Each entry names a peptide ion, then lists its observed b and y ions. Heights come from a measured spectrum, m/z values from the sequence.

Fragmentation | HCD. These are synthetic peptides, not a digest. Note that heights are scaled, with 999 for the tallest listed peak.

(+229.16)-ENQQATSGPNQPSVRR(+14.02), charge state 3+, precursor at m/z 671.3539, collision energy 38
173.121 30 [y(2)^2+]
189.135 999 [y(1)]
222.656 60 [y(3)^2+]
314.698 589 [y(5)^2+]
345.236 50 [y(2)]
359.213 579 [b(1)]
378.727 180 [y(6)^2+]
435.749 50 [y(7)^2+]
473.256 519 [b(2)]
484.275 579 [y(8)^2+]
512.786 629 [y(9)^2+]
531.336 80 [y(4)]
556.302 290 [y(10)^2+]
601.314 899 [b(3)]
606.826 300 [y(11)^2+]
628.389 809 [y(5)]
642.344 330 [y(12)^2+]
706.374 200 [y(13)^2+]
729.373 939 [b(4)]
756.448 100 [y(6)]
770.403 210 [y(14)^2+]
800.410 969 [b(5)]
827.424 689 [y(15)^2+]
870.490 60 [y(7)]
901.458 589 [b(6)]
912.464 430 [b(15)^2+]
967.543 80 [y(8)]
988.490 440 [b(7)]
1024.565 120 [y(9)]
1045.511 599 [b(8)]
1111.597 110 [y(10)]
1212.644 60 [y(11)]
1256.607 90 [b(10)]
1384.665 90 [b(11)]

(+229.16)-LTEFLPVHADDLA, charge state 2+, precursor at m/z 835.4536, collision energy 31
343.254 90 [b(1)]
444.302 30 [b(2)]
504.230 10 [y(5)]
573.345 110 [b(3)]
583.842 400 [b(8)^2+]
619.361 220 [b(9)^2+]
641.289 230 [y(6)]
676.874 270 [b(10)^2+]
720.413 250 [b(4)]
734.388 999 [b(11)^2+]
790.930 240 [b(12)^2+]
833.497 639 [b(5)]
837.410 130 [y(8)]
930.550 90 [b(6)]
950.494 10 [y(9)]
1029.618 470 [b(7)]
1166.677 30 [b(8)]
1327.653 10 [y(12)]

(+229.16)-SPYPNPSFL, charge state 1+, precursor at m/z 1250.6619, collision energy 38
279.170 230 [y(2)]
317.202 999 [b(1)]
366.202 50 [y(3)]
414.255 130 [b(2)]
463.255 500 [y(4)]
577.318 909 [b(3)]
674.351 130 [y(6)]
788.414 250 [b(5)]
837.414 20 [y(7)]
885.467 10 [b(6)]
934.467 10 [y(8)]
972.499 30 [b(7)]

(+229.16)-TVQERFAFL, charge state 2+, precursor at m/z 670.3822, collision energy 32
132.102 50 [y(1)]
279.170 500 [y(2)]
331.218 450 [b(1)]
350.207 30 [y(3)]
422.248 659 [b(5)^2+]
430.286 270 [b(2)]
495.782 190 [b(6)^2+]
497.276 30 [y(4)]
531.301 470 [b(7)^2+]
558.345 320 [b(3)]
604.835 999 [b(8)^2+]
653.377 400 [y(5)]
687.387 350 [b(4)]
782.420 100 [y(6)]
910.478 190 [y(7)]
1009.547 270 [y(8)]
1061.594 40 [b(7)]

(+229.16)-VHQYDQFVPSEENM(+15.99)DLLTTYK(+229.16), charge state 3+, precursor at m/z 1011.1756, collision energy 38
233.652 10 [b(2)^2+]
297.682 260 [b(3)^2+]
329.239 240 [b(1)]
376.276 679 [y(1)]
379.213 130 [b(4)^2+]
436.727 729 [b(5)^2+]
466.298 509 [b(2)]
500.756 999 [b(6)^2+]
539.339 579 [y(2)]
574.290 290 [b(7)^2+]
594.356 400 [b(3)]
623.825 30 [b(8)^2+]
640.387 559 [y(3)]
741.434 869 [y(4)]
757.419 140 [b(4)]
854.518 430 [y(5)]
872.446 490 [b(5)]
967.603 140 [y(6)]
1000.505 340 [b(6)]
1082.630 90 [y(7)]
1147.573 370 [b(7)]
1246.642 300 [b(8)]

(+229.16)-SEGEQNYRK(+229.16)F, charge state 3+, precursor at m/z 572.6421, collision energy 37
166.086 40 [y(1)]
317.202 160 [b(1)]
340.226 20 [y(3)^2+]
421.758 160 [y(4)^2+]
446.245 360 [b(2)]
478.779 90 [y(5)^2+]
503.266 390 [b(3)]
523.344 709 [y(2)]
542.809 500 [y(6)^2+]
597.291 200 [b(8)^2+]
607.330 30 [y(7)^2+]
632.309 999 [b(4)]
635.841 390 [y(8)^2+]
679.445 30 [y(3)]
700.362 220 [y(9)^2+]
760.367 360 [b(5)]
874.410 280 [b(6)]
1037.474 80 [b(7)]
1270.674 20 [y(8)]